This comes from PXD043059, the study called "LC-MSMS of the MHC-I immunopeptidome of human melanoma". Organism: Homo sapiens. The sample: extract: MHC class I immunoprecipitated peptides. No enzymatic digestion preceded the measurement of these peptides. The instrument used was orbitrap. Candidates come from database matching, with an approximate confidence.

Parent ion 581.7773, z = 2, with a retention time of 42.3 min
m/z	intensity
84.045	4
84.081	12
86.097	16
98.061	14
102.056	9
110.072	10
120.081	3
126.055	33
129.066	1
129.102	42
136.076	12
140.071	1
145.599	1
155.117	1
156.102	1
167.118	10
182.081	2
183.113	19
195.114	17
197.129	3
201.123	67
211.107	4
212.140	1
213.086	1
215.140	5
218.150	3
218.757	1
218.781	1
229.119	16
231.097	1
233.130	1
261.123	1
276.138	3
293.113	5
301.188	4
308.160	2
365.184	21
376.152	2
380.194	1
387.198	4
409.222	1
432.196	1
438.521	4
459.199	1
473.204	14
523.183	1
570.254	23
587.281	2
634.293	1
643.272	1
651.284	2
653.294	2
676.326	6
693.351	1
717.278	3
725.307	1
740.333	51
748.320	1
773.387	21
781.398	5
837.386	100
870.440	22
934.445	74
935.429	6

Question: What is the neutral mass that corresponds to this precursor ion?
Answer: 1161.540 Da [(m/z − 1.00728) × 2].

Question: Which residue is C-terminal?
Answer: Alanine, symbol A.

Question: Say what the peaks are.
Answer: 218.150 y2, 365.184 y3, 643.272 y5, 740.333 y6, 837.386 y7, 934.445 y8, 229.119 b2, 301.188 y3-CH4SO, 676.326 y6-CH4SO, 773.387 y7-CH4SO, 870.440 y8-CH4SO, 459.199 y8-NH3++, 211.107 b2-H2O, 308.160 b3-H2O, 102.056 a1, 201.123 a2, 167.118 internal PP-CO, 195.114 internal PP, 197.129 internal VP, 233.130 internal PY-CO, 261.123 internal PY, 276.138 internal M[Oxidation]K, 376.152 internal PYD, 473.204 internal PPYD, 523.183 internal PYDM[Oxidation], 570.254 internal PPPYD, 651.284 internal PYDM[Oxidation]K, 84.045 E-H2O immonium, 84.081 K-NH3 immonium, 136.076 Y immonium

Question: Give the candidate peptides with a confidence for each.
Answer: EVPPPYDM[Oxidation]KA (prob. 0.99)

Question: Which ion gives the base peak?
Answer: The peak at m/z 837.386 is y7: the last 7 residues (PPYDMKA), charge 1+.

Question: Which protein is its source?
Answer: E3 ubiquitin-protein ligase RBBP6 (RBBP6, Q7Z6E9), residues 801 to 810.

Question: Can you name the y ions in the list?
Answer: y2, y3, y5, y6, y7 and y8.

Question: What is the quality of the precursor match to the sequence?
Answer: The m/z should be 581.7761 in theory, so the error is +2.1 ppm.